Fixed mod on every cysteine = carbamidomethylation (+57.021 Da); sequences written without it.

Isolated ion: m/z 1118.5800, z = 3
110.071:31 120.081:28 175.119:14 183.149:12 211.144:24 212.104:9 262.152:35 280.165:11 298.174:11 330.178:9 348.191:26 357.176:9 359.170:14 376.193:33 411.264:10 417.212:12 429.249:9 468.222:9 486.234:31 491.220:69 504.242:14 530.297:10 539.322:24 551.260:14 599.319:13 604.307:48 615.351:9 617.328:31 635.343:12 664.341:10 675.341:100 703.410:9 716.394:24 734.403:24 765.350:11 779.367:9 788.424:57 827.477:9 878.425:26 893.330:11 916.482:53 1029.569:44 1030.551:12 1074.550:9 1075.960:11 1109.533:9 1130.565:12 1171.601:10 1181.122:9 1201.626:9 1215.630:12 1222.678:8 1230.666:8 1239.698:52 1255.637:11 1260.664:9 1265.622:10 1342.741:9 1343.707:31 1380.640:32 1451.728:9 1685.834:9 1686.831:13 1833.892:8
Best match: SSLSFLVPSLLQFTFSEDDPILQIAIDNSR with an M+1 precursor (confidence 75%) or SSLSFLVPSLLQ[Deamidated]FTFSEDDPILQIAIDNSR (confidence 15%)
The 1 Da shift has two readings: isotope or deamidation.
Protein match: Nuclear pore complex protein Nup155 (NUP155, O75694)
Position in protein: 259-288
Protein's organism: Homo sapiens
Fragment annotation (top candidate): 120.081 -> imm(F), 175.119 -> y1, 183.149 -> int(PI-28), 211.144 -> int(PI), 262.152 -> y2, 280.165 -> int(PSL-18), 298.174 -> int(PSL), 330.178 -> int(LSF-18), 348.191 -> int(LSF), 357.176 -> b4-18, 359.170 -> y3-17, 376.193 -> y3, 491.220 -> y4, 504.242 -> b5-18, 539.322 -> int(PSLLQ), 604.307 -> y5, 617.328 -> b6-18, 635.343 -> b6, 675.341 -> y6, 716.394 -> b7-18, 734.403 -> b7, 788.424 -> y7, 916.482 -> y8, 1029.569 -> y9, 1222.678 -> y11-17, 1239.698 -> y11, 1451.728 -> y13-18, 1685.834 -> y15, 1686.831 -> y15 13C

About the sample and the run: Derived from Homo sapiens. Experimental condition: material: ejaculated spermatozoa. The peptides result from digestion with trypsin. Tandem mass spectra were obtained by HCD.